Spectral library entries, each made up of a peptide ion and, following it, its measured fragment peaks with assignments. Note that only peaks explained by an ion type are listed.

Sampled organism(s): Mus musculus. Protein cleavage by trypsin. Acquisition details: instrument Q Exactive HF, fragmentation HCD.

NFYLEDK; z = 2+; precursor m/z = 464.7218
  120.081 / 1.000 (imm(F))
  129.102 / 0.395 (y1-H2O)
  130.086 / 0.261 (y1-NH3)
  136.075 / 0.604 (imm(Y))
  147.112 / 0.331 (y1)
  215.138 / 0.139 (int. LE-CO)
  234.123 / 0.562 (a2)
  243.133 / 0.057 (int. LE)
  244.129 / 0.071 (y2-H2O)
  245.092 / 0.124 (b2-NH3)
  249.159 / 0.203 (int. YL-CO)
  262.116 / 0.114 (b2)
  262.139 / 0.418 (y2)
  277.154 / 0.113 (int. YL)
  283.143 / 0.084 (int. FY-CO)
  311.138 / 0.039 (int. FY)
  358.159 / 0.050 (int. LED)
  373.170 / 0.343 (y3-H2O)
  391.182 / 0.186 (y3)
  504.266 / 0.332 (y4)
  667.328 / 0.226 (y5)
Match confidence: 99%

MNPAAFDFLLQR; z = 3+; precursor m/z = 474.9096
  120.081 / 1.000 (imm(F))
  141.102 / 0.068 (int. PA-CO)
  158.092 / 0.080 (y1-NH3)
  169.096 / 0.094 (int. PA)
  175.118 / 0.320 (y1)
  199.180 / 0.042 (int. LL-CO)
  212.103 / 0.021 (int. NP)
  227.174 / 0.024 (int. LL)
  235.106 / 0.078 (int. FD-CO)
  240.134 / 0.123 (int. PAA)
  242.150 / 0.028 (int. LQ)
  246.089 / 0.101 (b2)
  263.102 / 0.098 (int. FD)
  286.150 / 0.058 (y2-NH3)
  303.177 / 0.122 (y2)
  416.260 / 0.360 (y3)
  468.190 / 0.043 (b5-NH3)
  485.218 / 0.026 (b5)
  502.227 / 0.113 (int. PAAFD)
  529.343 / 0.185 (y4)
  676.410 / 0.081 (y5)
  791.438 / 0.029 (y6)
  1009.540 / 0.023 (y8)
Match confidence: 99%

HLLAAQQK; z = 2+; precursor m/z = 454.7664
  129.102 / 0.655 (y1-H2O)
  130.086 / 0.310 (y1-NH3)
  147.112 / 0.262 (y1)
  157.133 / 0.062 (int. LA-CO)
  185.128 / 0.062 (int. LA)
  223.154 / 1.000 (a2)
  251.149 / 0.834 (b2)
  257.159 / 0.072 (y2-H2O)
  258.144 / 0.229 (y2-NH3)
  275.170 / 0.058 (y2)
  346.221 / 0.288 (b3-H2O)
  364.233 / 0.067 (b3)
  385.216 / 0.058 (y3-H2O)
  386.204 / 0.112 (y3-NH3)
  435.269 / 0.108 (b4)
  474.267 / 0.082 (y4)
  506.306 / 0.230 (b5)
  545.296 / 0.179 (y5)
  641.356 / 0.080 (y6-NH3)
  658.385 / 0.267 (y6)
  771.471 / 0.087 (y7)
Match confidence: 99%